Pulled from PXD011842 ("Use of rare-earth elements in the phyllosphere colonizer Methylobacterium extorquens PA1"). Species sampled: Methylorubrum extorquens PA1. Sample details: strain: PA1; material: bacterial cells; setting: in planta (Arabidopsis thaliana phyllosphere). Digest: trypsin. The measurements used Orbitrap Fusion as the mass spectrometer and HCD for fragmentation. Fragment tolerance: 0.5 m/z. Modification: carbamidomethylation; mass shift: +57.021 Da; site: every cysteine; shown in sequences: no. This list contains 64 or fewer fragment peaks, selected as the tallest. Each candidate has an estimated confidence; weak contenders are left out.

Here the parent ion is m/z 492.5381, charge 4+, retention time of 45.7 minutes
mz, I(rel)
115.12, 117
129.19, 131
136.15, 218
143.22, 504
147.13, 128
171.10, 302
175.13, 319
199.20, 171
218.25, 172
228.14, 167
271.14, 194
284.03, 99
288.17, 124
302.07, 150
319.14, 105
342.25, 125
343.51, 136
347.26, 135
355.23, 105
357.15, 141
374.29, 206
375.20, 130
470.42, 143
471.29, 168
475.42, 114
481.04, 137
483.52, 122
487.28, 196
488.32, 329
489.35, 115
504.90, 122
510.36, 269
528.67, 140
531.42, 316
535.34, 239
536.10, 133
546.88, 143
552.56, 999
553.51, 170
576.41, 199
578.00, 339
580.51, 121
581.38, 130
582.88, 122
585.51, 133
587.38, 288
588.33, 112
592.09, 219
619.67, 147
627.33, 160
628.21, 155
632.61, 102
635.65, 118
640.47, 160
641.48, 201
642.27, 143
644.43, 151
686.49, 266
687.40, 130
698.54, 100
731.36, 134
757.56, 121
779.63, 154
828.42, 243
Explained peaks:
| m/z | ion |
|---|---|
| 147.13 | y1 |
| 218.25 | y2 |
| 374.29 | y4 |
| 488.32 | y5 |
| 587.38 | y6 |
| 686.49 | y7 |
| 199.20 | b2 |
| 355.23 | b3 |
| 640.47 | b6 |
| 535.34 | b10++ |
| 641.48 | b12++ |
| 129.19 | y1-H2O |
| 171.10 | a2 |
| 489.35 | y5 isotope |
| 588.33 | y6 isotope |
| 687.40 | y7 isotope |
Peptide call: VVRDGLKGDELVVVNGVAK
Estimated confidence: confident, 99%
PTMs: none; Chemical formula: C86H151N25O27; Theoretical neutral mass: 1966.1211 Da; Mass error: +1.1 ppm; Observed mass: 1966.123 Da